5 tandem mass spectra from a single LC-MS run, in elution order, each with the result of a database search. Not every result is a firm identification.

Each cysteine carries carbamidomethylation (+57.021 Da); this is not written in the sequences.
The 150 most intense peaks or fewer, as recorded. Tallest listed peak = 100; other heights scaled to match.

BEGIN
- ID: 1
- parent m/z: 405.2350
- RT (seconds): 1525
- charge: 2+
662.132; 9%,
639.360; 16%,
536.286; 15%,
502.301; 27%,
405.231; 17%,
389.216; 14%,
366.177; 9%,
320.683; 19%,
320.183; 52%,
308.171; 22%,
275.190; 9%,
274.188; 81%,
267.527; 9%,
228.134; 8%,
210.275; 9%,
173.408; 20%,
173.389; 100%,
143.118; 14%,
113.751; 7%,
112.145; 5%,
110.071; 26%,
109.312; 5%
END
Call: GLHIDVR
Conf.: 98%
Other candidates: none
Labelled peaks: immonium H (110.071); a2+ (143.118); y2+ (274.188); y2+ iso1 (275.190); b3+ (308.171); y5++ (320.183); y5++ iso1 (320.683); int. HID (366.177); y3+ (389.216); y4+ (502.301); b5+ (536.286); y5+ (639.360)

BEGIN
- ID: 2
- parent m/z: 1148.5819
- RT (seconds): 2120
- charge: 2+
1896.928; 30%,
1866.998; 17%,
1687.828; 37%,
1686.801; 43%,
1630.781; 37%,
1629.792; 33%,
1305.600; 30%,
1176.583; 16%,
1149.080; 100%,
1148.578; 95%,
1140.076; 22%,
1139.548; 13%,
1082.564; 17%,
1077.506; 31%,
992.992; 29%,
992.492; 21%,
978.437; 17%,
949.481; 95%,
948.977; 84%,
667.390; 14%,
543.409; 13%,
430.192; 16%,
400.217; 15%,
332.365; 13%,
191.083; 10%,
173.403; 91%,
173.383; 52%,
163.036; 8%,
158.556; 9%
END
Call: LQASPLGPNLEVVNYRDPQAD
Conf.: 90%
Other candidates: none
Labelled peaks: b4+ (400.217); y4+ (430.192); b7+ (667.390); y17++ (948.977); y17++ iso1 (949.481); y8+ (978.437); y18++ (992.492); y18++ iso1 (992.992); y9+ (1077.506); precursor-NH3++ (1140.076); precursor++ (1148.578); precursor++ iso1 (1149.080); y10+ (1176.583); y11+ (1305.600); y14+ (1629.792); y15+ (1686.801); b17+ (1866.998); y17+ (1896.928)

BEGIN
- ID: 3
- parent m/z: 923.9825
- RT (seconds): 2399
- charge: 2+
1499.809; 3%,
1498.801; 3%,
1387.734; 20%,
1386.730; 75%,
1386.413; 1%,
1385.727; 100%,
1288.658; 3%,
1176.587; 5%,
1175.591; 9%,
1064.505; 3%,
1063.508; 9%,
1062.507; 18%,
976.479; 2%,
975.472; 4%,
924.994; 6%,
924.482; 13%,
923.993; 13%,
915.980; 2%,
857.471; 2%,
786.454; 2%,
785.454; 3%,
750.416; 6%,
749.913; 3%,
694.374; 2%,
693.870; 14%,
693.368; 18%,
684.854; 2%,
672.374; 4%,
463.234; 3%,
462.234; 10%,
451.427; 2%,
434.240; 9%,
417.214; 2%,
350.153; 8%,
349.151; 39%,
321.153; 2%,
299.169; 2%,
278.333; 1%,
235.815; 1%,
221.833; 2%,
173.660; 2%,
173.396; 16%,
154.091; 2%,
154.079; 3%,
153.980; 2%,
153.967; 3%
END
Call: YGQIPLLSQ(deam)QIEEATR
Conf.: 45%
Other candidates: YGQIPLLSQQ(deam)IEEATR - 40%; something else - 15%
These differ only in where the modification sits.
Labelled peaks, taking the likeliest candidate: int. GQI (299.169); a3+ (321.153); b3+ (349.151); b3+ iso1 (350.153); a4+ (434.240); b4+ (462.234); b4+ iso1 (463.234); b6+ (672.374); y12-NH3++ (684.854); y12++ (693.368); y12++ iso1 (693.870); y12++ iso2 (694.374); y13++ (749.913); b7+ (785.454); b7+ iso1 (786.454); y8+ (975.472); y8+ iso1 (976.479); y9+ (1062.507); y9+ iso1 (1063.508); y9+ iso2 (1064.505); y10+ (1175.591); y10+ iso1 (1176.587); y12+ (1385.727); y12+ iso1 (1386.730); y12+ iso2 (1387.734); y13+ (1498.801); y13+ iso1 (1499.809)

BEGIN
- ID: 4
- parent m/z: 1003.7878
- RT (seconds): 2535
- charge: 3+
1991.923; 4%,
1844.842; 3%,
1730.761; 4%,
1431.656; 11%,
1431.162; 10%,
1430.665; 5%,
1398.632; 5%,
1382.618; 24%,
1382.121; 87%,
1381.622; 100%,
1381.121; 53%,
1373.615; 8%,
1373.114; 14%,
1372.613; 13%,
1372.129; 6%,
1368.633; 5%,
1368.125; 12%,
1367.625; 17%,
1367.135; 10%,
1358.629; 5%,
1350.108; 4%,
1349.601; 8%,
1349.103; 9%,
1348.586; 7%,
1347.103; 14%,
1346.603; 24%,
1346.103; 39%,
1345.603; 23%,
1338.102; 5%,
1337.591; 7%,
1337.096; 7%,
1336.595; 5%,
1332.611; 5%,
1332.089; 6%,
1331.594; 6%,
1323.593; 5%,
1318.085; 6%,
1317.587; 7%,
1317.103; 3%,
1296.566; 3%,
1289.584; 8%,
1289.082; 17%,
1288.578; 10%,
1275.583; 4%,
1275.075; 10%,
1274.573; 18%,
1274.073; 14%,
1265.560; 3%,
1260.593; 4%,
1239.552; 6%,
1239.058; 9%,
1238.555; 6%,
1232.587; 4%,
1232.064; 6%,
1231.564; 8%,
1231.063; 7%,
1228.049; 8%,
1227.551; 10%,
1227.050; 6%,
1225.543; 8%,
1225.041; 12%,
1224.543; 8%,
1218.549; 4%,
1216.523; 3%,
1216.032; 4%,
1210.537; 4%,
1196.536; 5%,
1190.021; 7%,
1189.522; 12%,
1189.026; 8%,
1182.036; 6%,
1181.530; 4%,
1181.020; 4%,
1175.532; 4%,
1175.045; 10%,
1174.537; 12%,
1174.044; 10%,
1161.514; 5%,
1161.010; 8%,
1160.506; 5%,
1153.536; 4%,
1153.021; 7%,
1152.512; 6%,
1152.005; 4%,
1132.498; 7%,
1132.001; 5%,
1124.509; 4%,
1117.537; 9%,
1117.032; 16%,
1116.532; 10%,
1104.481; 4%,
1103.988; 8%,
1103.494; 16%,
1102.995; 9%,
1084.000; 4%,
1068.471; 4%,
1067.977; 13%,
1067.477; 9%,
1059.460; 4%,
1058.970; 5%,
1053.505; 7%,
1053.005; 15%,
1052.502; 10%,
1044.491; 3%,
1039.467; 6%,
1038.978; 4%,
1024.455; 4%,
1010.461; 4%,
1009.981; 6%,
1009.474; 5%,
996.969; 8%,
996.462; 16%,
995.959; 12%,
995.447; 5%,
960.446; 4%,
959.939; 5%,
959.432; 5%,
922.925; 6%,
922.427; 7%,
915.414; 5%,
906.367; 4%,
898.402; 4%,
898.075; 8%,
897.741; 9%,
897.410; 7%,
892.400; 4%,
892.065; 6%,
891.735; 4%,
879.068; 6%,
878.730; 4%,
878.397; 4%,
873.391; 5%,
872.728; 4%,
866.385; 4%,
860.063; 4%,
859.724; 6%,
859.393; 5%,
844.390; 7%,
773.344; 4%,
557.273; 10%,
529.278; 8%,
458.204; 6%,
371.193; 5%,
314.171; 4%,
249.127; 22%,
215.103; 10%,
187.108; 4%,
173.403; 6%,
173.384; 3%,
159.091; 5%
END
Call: VDVGWSEAPEAHHWELFLQDNDGGAVM
Conf.: 99%
Other candidates: none
Labelled peaks: immonium W (159.091); a2+ (187.108); b2+ (215.103); y2+ (249.127); b3+ (314.171); b4+ (371.193); int. DVGW (458.204); a5+ (529.278); b5+ (557.273); b7+ (773.344); b8+ (844.390); y15++ (866.385); y9+ (906.367); b16++ (922.427); b16++ iso1 (922.925); b17++ (995.959); b17++ iso1 (996.462); b17++ iso2 (996.969); b18++ (1052.502); b18++ iso1 (1053.005); b18++ iso2 (1053.505); b19++ (1116.532); b19++ iso1 (1117.032); b19++ iso2 (1117.537); b20++ (1174.044); b20++ iso1 (1174.537); b20++ iso2 (1175.045); y22-NH3++ (1218.549); y22++ (1227.050); y22++ iso1 (1227.551); y22++ iso2 (1228.049); b21++ (1231.063); b21++ iso1 (1231.564); b21++ iso2 (1232.064); b22++ (1288.578); b22++ iso1 (1289.082); b22++ iso2 (1289.584); b23++ (1317.103); b24-H2O++ (1336.595); b24-H2O++ iso1 (1337.096); b24-H2O++ iso2 (1337.591); b24-H2O++ iso3 (1338.102); b24++ (1345.603); b24++ iso1 (1346.103); b24++ iso2 (1346.603); b24++ iso3 (1347.103); y24++ (1348.586); b25-H2O++ (1372.129); b25-NH3++ (1372.613); b25-NH3++ iso1 (1373.114); b25-NH3++ iso2 (1373.615); b25++ (1381.121); b25++ iso1 (1381.622); b25++ iso2 (1382.121); b25++ iso3 (1382.618); b26++ (1430.665); b26++ iso1 (1431.162); b26++ iso2 (1431.656); b15+ (1730.761)

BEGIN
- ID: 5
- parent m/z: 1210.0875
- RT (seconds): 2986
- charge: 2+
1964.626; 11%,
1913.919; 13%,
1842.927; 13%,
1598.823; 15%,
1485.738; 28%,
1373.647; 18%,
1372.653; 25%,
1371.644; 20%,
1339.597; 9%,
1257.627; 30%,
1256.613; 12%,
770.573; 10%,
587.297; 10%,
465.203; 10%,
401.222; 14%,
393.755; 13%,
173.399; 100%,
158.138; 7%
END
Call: ITQYADELLDGLEELEWPQ(deam)R
Conf.: 85%
Other candidates: something else - 15%
Labelled peaks: y3+ (401.222); y4+ (587.297); y10+ (1257.627); y11+ (1372.653); y11+ iso1 (1373.647); y12+ (1485.738); y13+ (1598.823); y16+ (1913.919)

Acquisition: Material from Ferrimicrobium acidiphilum DSM 19497 was analysed. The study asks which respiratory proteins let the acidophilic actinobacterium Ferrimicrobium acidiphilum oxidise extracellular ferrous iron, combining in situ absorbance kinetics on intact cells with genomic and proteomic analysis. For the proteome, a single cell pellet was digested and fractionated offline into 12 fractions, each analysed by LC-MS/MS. Experimental condition: run type: fraction series; strain: DSM 19497; material: cells; fraction: basic reverse phase fraction 10. Protein digestion was performed with trypsin. Acquisition: HCD on Orbitrap Fusion.